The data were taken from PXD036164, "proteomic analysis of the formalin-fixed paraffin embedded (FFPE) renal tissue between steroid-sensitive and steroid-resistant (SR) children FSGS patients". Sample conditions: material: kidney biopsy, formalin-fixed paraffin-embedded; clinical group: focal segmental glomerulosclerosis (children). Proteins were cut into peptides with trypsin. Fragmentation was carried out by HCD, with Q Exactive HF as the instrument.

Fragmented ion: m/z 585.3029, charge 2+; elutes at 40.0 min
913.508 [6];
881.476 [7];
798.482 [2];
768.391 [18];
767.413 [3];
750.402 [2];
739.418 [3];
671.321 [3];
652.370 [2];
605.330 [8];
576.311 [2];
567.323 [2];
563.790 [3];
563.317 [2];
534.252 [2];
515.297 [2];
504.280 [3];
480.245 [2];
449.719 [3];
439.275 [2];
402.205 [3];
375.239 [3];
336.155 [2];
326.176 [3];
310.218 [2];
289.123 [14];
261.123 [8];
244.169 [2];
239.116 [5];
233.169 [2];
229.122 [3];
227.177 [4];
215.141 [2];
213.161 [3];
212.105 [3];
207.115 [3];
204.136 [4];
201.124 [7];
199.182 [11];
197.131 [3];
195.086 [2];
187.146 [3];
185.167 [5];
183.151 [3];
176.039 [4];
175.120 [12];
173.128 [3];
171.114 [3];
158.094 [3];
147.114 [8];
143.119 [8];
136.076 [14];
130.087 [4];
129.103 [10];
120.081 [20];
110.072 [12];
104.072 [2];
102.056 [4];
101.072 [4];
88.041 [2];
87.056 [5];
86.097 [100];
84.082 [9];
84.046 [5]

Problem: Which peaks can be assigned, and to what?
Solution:
84.05 → Imm-E-H2O
86.10 → Imm-L/I
102.06 → Imm-E
136.08 → Imm-Y
158.09 → y1-NH3
173.13 → internal-VT-CO
175.12 → y1
176.04 → b1
199.18 → internal-LL-CO
201.12 → internal-VT
227.18 → internal-LL
229.12 → internal-EV
261.12 → a2
289.12 → b2
375.24 → y3
402.21 → b3
504.28 → y4
605.33 → y5
768.39 → y6
881.48 → y7

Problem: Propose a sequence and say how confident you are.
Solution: [Formyl]-M[Oxidation]LLYTEVTR
Estimated confidence: 0.90

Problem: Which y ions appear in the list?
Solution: y1, y3, y4, y5, y6 and y7.

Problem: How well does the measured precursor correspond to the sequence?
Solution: Expected m/z 585.2972; deviation +9.8 ppm.

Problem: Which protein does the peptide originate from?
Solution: Rab GDP dissociation inhibitor alpha (GDI1, P31150), residues 90 to 98; the same sequence is also encoded elsewhere (other genes: 1).

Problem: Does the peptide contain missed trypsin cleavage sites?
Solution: No, none.